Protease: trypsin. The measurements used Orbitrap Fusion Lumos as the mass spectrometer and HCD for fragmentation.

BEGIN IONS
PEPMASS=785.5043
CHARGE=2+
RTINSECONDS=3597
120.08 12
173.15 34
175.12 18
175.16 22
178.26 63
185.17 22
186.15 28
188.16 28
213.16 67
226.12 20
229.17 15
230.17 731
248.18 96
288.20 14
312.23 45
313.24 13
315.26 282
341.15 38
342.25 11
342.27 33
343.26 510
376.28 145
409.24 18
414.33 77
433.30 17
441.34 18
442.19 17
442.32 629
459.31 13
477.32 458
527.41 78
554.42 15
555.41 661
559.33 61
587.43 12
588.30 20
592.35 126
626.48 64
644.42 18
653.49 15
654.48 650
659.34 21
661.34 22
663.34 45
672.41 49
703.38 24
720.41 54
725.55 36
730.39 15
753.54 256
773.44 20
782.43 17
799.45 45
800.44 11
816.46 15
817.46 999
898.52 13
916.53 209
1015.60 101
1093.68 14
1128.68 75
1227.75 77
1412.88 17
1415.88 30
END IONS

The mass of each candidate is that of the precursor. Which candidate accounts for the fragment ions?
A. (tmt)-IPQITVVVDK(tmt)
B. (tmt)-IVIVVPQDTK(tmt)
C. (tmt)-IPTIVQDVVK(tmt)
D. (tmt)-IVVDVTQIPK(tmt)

B, sequence (tmt)-IVIVVPQDTK(tmt).

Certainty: 99%
Fragment ions: 185.17 = internal-VI-CO, 213.16 = internal-VI, 226.12 = internal-PQ, 230.17 = tag ion, 312.23 = internal-VIV, 315.26 = a1, 341.15 = internal-PQD, 343.26 = b1, 376.28 = y1, 409.24 = y5++, 414.33 = a2, 442.19 = internal-PQDT, 442.32 = b2, 459.31 = y2-H2O, 477.32 = y2, 527.41 = a3, 555.41 = b3, 592.35 = y3, 626.48 = a4, 654.48 = b4, 703.38 = y4-NH3, 720.41 = y4, 725.55 = a5, 753.54 = b5, 799.45 = y5-H2O, 800.44 = y5-NH3, 817.46 = y5, 898.52 = y6-H2O, 916.53 = y6, 1015.60 = y7, 1093.68 = b8, 1128.68 = y8, 1227.75 = y9